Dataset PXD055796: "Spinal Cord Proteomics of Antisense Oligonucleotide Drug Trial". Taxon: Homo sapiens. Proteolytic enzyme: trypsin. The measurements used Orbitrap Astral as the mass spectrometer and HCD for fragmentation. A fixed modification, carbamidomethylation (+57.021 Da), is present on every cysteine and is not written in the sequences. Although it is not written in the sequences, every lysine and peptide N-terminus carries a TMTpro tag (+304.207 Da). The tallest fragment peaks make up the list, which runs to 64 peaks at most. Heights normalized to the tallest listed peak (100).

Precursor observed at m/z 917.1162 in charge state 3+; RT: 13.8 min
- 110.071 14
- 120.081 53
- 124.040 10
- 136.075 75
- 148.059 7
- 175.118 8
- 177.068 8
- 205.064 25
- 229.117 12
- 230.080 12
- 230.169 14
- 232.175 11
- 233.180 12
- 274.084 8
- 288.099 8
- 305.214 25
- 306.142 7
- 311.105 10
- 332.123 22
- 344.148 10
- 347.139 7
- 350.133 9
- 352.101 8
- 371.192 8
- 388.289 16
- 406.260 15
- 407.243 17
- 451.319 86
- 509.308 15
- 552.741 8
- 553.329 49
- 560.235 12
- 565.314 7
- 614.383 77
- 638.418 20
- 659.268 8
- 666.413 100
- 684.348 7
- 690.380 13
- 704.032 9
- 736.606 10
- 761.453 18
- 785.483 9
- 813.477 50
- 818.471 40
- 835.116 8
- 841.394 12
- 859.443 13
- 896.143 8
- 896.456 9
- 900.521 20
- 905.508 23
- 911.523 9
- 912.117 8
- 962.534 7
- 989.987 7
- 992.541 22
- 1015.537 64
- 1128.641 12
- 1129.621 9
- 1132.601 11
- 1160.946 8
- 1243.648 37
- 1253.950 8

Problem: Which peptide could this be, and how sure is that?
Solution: TFIFSDLDYM(+15.99)GM(+15.99)SSGFYK (0.99)

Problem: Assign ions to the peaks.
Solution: 120.08 is imm(F); 136.08 is imm(Y); 177.07 is int M(+15.99)G-CO; 205.06 is int M(+15.99)G; 229.12 is int DL; 305.21 is tag ion; 311.11 is int YM(+15.99); 332.12 is int FSD-H2O; 344.15 is int DLD; 350.13 is int FSD; 352.10 is int M(+15.99)GM(+15.99); 406.26 is b1; 451.32 is y1; 553.33 is b2; 614.38 is y2; 638.42 is a3; 666.41 is b3; 761.45 is y3; 785.48 is a4; 813.48 is b4; 818.47 is y4; 900.52 is b5; 905.51 is y5; 992.54 is y6; 1015.54 is b6; 1128.64 is b7; 1132.60 is y8-CH4SO; 1243.65 is b8

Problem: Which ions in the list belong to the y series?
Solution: y1, y2, y3, y4, y5 and y6.

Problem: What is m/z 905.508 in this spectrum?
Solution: The peak at m/z 905.508 is y5: the last 5 residues (SGFYK), charge 1+.

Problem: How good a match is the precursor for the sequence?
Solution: The calculated m/z equals 917.1177; accordingly, the error equals -1.6 ppm.

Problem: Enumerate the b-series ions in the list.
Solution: b1, b2, b3, b4, b5, b6, b7 and b8.